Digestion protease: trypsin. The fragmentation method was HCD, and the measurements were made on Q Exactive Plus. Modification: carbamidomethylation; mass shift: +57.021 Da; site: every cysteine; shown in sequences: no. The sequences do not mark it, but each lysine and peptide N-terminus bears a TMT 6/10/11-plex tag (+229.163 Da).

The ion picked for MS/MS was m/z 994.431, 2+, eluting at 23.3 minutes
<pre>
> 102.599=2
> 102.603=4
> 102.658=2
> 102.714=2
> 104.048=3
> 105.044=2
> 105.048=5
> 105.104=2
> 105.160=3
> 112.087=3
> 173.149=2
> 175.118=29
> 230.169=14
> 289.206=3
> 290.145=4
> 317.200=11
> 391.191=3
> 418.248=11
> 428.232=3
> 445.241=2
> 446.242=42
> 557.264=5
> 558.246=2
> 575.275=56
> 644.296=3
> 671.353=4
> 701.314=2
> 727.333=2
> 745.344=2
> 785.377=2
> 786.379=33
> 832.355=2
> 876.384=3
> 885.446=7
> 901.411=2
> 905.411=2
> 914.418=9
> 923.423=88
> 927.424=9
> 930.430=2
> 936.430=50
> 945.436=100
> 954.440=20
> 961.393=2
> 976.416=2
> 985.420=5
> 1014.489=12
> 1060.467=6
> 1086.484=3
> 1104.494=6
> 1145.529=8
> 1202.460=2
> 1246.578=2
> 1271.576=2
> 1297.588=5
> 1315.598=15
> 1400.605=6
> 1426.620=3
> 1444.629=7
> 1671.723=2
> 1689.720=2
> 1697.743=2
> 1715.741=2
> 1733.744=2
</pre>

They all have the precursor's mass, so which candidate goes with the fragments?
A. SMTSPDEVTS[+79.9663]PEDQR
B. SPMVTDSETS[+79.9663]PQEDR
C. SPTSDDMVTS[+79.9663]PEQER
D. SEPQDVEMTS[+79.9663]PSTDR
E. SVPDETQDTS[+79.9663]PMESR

Choice D, SEPQDVEMTS[+79.9663]PSTDR. Ion matches (b and y): 3 for A, 4 for B, 2 for C, 13 for D and 3 for E.

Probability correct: 99%
Interpreted peaks:
945.436 precursor-98(2+)
575.275 y5
446.242 b2
786.379 b5
175.118 y1
1315.598 b10-98
230.169 whole tag
1014.489 b7
317.200 b1
418.248 a2
1145.529 b8
885.446 b6
1444.629 y13-98
1104.494 y10-98
985.420 precursor-18(2+)
557.264 y5-18
290.145 y2
671.353 b4
391.191 y3
644.296 y6-98
112.087 R-17 immonium
876.384 y8-98
289.206 a1
428.232 b2-18
745.344 y7-98
558.246 y5-17
1246.578 b9
1715.741 b14-98
1202.460 y10